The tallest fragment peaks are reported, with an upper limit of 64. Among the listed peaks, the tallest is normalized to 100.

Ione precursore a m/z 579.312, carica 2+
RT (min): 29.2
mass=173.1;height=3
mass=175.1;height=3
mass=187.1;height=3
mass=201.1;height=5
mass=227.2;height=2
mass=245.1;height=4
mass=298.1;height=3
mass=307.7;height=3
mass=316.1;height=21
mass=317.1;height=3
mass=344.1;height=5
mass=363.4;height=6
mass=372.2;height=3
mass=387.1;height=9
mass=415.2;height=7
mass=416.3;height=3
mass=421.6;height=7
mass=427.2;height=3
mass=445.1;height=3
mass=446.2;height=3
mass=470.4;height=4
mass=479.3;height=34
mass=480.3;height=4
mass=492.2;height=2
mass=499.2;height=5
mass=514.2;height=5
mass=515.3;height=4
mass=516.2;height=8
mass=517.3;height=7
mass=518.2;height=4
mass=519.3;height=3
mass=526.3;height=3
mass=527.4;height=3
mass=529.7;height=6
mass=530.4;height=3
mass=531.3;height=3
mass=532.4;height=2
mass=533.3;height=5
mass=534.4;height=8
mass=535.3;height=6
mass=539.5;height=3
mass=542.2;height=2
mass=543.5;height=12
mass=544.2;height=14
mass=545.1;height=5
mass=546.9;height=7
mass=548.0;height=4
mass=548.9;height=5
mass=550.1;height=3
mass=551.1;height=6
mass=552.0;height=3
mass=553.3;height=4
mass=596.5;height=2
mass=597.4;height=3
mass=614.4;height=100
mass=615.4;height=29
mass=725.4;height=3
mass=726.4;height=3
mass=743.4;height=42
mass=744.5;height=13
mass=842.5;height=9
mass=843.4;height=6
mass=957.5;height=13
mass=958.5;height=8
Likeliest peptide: AEDVEPTLKR [very high]
Molecular formula: C49H84N14O18 | Intensity explained: 68% | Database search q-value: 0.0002 | From protein: H(+)-exporting diphosphatase (TCDM_04844, V5BFF6) | Taxon: Trypanosoma cruzi | Observed mass: 1156.609 Da | Order not fixed by the main ion series: A1-E2, L8-K9
Assigned peaks:
mass=173.1;height=3 "a2"
mass=175.1;height=3 "y1"
mass=187.1;height=3 "unassigned"
mass=201.1;height=5 "b2"
mass=227.2;height=2 "unassigned"
mass=245.1;height=4 "unassigned"
mass=298.1;height=3 "b3-H2O"
mass=307.7;height=3 "unassigned"
mass=316.1;height=21 "b3"
mass=317.1;height=3 "unassigned"
mass=344.1;height=5 "unassigned"
mass=363.4;height=6 "unassigned"
mass=372.2;height=3 "unassigned"
mass=387.1;height=9 "a4"
mass=415.2;height=7 "b4"
mass=416.3;height=3 "y3"
mass=421.6;height=7 "unassigned"
mass=427.2;height=3 "unassigned"
mass=445.1;height=3 "unassigned"
mass=446.2;height=3 "unassigned"
mass=470.4;height=4 "unassigned"
mass=479.3;height=34 "y8 2+"
mass=480.3;height=4 "unassigned"
mass=492.2;height=2 "unassigned"
mass=499.2;height=5 "unassigned"
mass=514.2;height=5 "unassigned"
mass=515.3;height=4 "unassigned"
mass=516.2;height=8 "a5"
mass=517.3;height=7 "y4"
mass=518.2;height=4 "unassigned"
mass=519.3;height=3 "unassigned"
mass=526.3;height=3 "unassigned"
mass=527.4;height=3 "unassigned"
mass=529.7;height=6 "unassigned"
mass=530.4;height=3 "unassigned"
mass=531.3;height=3 "unassigned"
mass=532.4;height=2 "unassigned"
mass=533.3;height=5 "unassigned"
mass=534.4;height=8 "unassigned"
mass=535.3;height=6 "unassigned"
mass=539.5;height=3 "unassigned"
mass=542.2;height=2 "unassigned"
mass=543.5;height=12 "unassigned"
mass=544.2;height=14 "b5"
mass=545.1;height=5 "b5 isotope"
mass=546.9;height=7 "unassigned"
mass=548.0;height=4 "unassigned"
mass=548.9;height=5 "unassigned"
mass=550.1;height=3 "unassigned"
mass=551.1;height=6 "unassigned"
mass=552.0;height=3 "unassigned"
mass=553.3;height=4 "unassigned"
mass=596.5;height=2 "y5-H2O"
mass=597.4;height=3 "y5-NH3"
mass=614.4;height=100 "y5"
mass=615.4;height=29 "y5 isotope"
mass=725.4;height=3 "y6-H2O"
mass=726.4;height=3 "unassigned"
mass=743.4;height=42 "y6"
mass=744.5;height=13 "y6 isotope"
mass=842.5;height=9 "y7"
mass=843.4;height=6 "y7 isotope"
mass=957.5;height=13 "y8"
mass=958.5;height=8 "y8 isotope"

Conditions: The biological material was derived from Trypanosoma cruzi Dm28c. Recorded for this sample: strain: Dm28c; genotype: wild type. The proteins were cleaved with trypsin. Instrument = LTQ Orbitrap XL ETD. The fragment scans are low resolution (about ±0.5 m/z).